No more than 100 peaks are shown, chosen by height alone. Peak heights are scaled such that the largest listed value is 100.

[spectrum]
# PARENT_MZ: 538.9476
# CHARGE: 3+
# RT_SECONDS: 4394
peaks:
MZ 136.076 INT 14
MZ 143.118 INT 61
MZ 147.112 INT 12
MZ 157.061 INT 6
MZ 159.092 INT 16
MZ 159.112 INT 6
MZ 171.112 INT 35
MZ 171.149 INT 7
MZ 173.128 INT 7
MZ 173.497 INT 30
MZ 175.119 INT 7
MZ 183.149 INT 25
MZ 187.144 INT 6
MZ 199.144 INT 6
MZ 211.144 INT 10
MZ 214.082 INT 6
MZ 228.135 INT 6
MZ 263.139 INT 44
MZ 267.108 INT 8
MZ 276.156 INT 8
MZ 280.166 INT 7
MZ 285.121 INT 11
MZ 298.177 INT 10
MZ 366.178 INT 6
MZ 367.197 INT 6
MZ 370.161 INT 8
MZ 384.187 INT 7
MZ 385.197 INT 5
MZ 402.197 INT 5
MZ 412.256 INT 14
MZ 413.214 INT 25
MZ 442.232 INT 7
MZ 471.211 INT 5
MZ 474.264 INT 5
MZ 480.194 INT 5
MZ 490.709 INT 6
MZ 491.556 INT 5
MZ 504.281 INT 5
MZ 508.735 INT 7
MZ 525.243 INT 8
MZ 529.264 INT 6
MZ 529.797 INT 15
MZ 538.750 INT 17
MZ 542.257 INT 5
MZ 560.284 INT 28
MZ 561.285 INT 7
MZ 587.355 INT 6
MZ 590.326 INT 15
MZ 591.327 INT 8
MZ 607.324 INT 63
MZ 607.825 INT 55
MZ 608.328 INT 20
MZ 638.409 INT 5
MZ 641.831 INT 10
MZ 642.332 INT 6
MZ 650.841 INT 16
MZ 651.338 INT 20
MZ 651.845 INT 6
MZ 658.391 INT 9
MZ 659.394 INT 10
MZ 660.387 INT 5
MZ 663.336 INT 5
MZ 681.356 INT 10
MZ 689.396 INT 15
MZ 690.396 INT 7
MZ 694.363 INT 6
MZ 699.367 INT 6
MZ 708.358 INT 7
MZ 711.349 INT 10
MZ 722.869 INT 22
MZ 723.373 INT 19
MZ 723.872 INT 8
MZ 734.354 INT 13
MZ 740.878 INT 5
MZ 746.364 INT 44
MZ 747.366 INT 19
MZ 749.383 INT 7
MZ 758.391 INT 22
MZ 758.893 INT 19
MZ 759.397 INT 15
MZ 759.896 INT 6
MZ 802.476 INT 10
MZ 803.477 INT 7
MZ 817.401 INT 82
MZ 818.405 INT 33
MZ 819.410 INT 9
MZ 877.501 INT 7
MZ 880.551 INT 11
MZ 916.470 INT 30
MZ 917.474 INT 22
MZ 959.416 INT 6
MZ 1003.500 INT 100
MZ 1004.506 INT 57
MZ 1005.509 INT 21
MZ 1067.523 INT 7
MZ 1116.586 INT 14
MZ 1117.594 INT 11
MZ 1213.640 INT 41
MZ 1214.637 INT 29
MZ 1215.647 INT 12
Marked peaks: 147.112 y1+, 276.156 y2+, 413.214 y3+, 560.284 y4+, 746.364 y5+, 817.401 y6+, 916.470 y7+, 1003.500 y8+, 1116.586 y9+, 1213.640 y10+, 607.324 y10++, 650.841 y11++, 694.363 y12++, 722.869 y13++, 758.391 y14++, 171.112 b2+, 228.135 b3+, 402.197 b5+, 699.367 b8+, 641.831 y11-H2O++, 749.383 y14-H2O++, 384.187 b5-H2O+, 681.356 b8-H2O+, 143.118 a2+, 183.149 int(PI-CO), 211.144 int(PI), 267.108 int(HE), 280.166 int(SPI-H2O), 298.177 int(SPI), 471.211 int(WFH), 159.092 W immonium, 561.285 y4+ 13C, 607.825 y10++ 13C, 608.328 y10++ 13C2, 642.332 y11-H2O++ 13C, 651.338 y11++ 13C, 651.845 y11++ 13C2, 723.373 y13++ 13C, 723.872 y13++ 13C2, 747.366 y5+ 13C, 758.893 y14++ 13C, 759.397 y14++ 13C2, 759.896 y14++ 13C3, 818.405 y6+ 13C, 819.410 y6+ 13C2, 917.474 y7+ 13C, 1004.506 y8+ 13C, 1005.509 y8+ 13C2, 1117.594 y9+ 13C, 1214.637 y10+ 13C, 1215.647 y10+ 13C2
Candidate: VAGSSPISVAWFHEK
ID confidence: 99%
Mods: none; Monoisotopic mass: 1613.8202 Da; Precursor mass error: +0.5 ppm; Explained intensity: 72%; Backbone bonds with an ion: 14 of 14; Order taken from the database: none

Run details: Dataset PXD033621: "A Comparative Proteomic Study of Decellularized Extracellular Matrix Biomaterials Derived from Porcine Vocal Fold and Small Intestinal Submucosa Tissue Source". Species: Sus scrofa. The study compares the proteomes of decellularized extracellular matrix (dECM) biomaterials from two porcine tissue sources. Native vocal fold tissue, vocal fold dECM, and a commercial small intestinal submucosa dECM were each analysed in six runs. Experimental condition: material: vocal fold; treatment: decellularized. Protease for the digest: trypsin. Acquired on Orbitrap Fusion.